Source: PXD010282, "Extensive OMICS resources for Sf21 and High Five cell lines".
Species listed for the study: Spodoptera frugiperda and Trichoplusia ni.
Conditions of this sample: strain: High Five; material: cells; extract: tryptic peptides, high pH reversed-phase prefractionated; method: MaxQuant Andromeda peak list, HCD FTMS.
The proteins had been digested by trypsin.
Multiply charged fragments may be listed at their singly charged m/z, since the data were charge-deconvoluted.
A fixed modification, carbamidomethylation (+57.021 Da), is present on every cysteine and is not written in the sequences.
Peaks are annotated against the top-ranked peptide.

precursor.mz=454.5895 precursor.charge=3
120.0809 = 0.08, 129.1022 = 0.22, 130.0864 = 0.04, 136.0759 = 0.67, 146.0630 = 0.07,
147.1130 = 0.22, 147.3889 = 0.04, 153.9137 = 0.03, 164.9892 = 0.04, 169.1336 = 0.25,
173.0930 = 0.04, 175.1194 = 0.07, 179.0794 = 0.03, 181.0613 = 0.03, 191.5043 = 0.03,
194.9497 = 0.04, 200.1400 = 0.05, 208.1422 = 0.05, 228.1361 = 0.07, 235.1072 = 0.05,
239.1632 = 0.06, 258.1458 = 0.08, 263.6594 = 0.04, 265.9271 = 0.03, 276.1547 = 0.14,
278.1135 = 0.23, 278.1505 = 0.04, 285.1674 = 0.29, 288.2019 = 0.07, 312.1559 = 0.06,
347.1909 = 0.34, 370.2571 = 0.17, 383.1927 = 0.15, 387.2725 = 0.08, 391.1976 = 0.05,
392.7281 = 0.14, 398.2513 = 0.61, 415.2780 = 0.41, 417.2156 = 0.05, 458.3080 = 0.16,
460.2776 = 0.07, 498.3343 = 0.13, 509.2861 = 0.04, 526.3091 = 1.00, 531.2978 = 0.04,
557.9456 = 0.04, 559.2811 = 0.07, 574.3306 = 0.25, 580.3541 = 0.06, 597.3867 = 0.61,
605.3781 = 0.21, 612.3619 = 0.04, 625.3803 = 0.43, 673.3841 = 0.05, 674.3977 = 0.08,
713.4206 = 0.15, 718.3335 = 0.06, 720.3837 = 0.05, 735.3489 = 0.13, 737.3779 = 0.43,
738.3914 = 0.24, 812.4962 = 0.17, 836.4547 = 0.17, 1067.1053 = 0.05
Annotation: 147.1130 [y1], 276.1547 [y2], 347.1909 [y3], 460.2776 [y4], 737.3779 [y6], 836.4547 [y7], 285.1674 [b2], 398.2513 [b3], 526.3091 [b4], 263.6594 [b4++], 625.3803 [b5], 129.1022 [y1-H2O], 130.0864 [y1-NH3], 258.1458 [y2-H2O], 509.2861 [b4-NH3], 370.2571 [a3], 597.3867 [a5], 200.1400 [internal QV-CO], 228.1361 [internal QV], 278.1135 [internal YN], 391.1976 [internal QVY], 136.0759 [immonium Y]
Putative IDs:
#1 RQLQVYNLAEK - 99%
Elemental formula: C60H100N18O18
Theoretical neutral mass: 1360.7463 Da
Error: +0.3 ppm
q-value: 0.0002
Measured neutral mass: 1360.747 Da